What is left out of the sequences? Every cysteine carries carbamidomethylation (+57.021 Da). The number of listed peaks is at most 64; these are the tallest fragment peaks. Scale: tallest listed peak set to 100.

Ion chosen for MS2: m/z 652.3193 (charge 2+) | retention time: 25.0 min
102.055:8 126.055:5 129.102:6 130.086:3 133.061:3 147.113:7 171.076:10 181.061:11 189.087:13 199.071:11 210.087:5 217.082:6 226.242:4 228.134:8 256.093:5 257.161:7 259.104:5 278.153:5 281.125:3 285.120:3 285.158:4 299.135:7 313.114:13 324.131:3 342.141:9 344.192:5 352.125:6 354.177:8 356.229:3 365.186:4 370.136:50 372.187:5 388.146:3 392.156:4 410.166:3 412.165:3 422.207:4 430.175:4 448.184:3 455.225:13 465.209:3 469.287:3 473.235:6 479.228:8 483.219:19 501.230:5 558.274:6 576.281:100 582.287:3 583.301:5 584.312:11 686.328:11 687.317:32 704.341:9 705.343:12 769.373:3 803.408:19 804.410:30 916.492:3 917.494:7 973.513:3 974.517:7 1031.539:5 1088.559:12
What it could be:
* ESGGGLVQPGGSMK (confident)
Formula: C53H90N16O20S | Error: +0.2 ppm | Bonds covered: 11 of 13 | Order taken from the database: E1-S2
Explained peaks: 576.281: y6, 370.136: b5-18, 687.317: y7-17, 803.408: y8, 483.219: b6-18, 189.087: a2, 313.114: b4-18, 686.328: y7-18, 199.071: b2-18, 704.341: y7, 228.134: internal-VQ, 102.055: a1, 479.228: y5, 147.113: y1, 299.135: internal-PGGS, 473.235: a6, 558.274: y6-18, 129.102: y1-18, 217.082: b2, 259.104: internal-SGGG, 256.093: b3-18, 278.153: y2, 501.230: b6, 430.175: internal-PGGSM, 285.158: internal-GGGL, 422.207: y4, 365.186: y3, 388.146: b5, 582.287: b7-18, 130.086: y1-17, 916.492: y9, 973.513: y10

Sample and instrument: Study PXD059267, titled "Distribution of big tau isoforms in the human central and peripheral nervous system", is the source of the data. In terms of species, the sample is from Homo sapiens. The study maps the distribution of big tau, a longer tau isoform containing exon 4a-long of MAPT, across human central and peripheral nervous tissues by mass spectrometry. These runs analyse tryptic digests of human spinal cord, sciatic nerve and brain tissue to confirm the big tau sequence. Digest: trypsin. Acquisition details: instrument Orbitrap Exploris 480, fragmentation HCD.